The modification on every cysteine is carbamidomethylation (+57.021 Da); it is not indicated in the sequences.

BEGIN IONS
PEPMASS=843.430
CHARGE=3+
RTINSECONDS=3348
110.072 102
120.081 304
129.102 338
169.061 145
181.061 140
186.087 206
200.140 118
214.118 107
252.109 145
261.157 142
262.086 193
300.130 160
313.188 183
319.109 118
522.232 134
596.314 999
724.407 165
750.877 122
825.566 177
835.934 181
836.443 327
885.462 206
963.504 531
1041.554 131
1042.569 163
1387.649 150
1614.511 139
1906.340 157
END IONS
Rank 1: ANNM[Oxidation]GVGVVGIIECNFLKPTHNK - probable
Mods: oxidation on M4; Chemical formula: C109H178N32O33S2; Calculated monoisotopic mass: 2527.2675 Da; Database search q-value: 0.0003; From protein: MORC family CW-type zinc finger protein 3 (Morc3, F7BJB9); Residues whose order the peaks leave open: A1-N2, G5-V6, G7-V8, G10-I11, I12-L17, P19-H21, N22-K23
Annotated peaks: 596.31 y5; 963.50 y17²⁺; 129.10 y1-H2O; 836.44 y14²⁺ isotope; 120.08 imm. F; 885.46 y15²⁺; 186.09 b2; 262.09 internal-NM[Oxidation]; 313.19 internal-GVGV; 835.93 y14²⁺; 724.41 y6; 300.13 b3; 252.11 internal-HN; 169.06 b2-NH3; 261.16 y2; 1041.55 y19²⁺; 750.88 y12²⁺; 214.12 internal-GVG; 110.07 imm. H

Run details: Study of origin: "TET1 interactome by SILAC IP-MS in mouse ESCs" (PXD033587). The analysed material came from Mus musculus. Conditions of this sample: material: embryonic stem cells; silac mix: Tet1 FLAG IP (light) vs empty vector IP (heavy). Digested with trypsin. Instrument: LTQ Orbitrap Velos (fragmentation by HCD).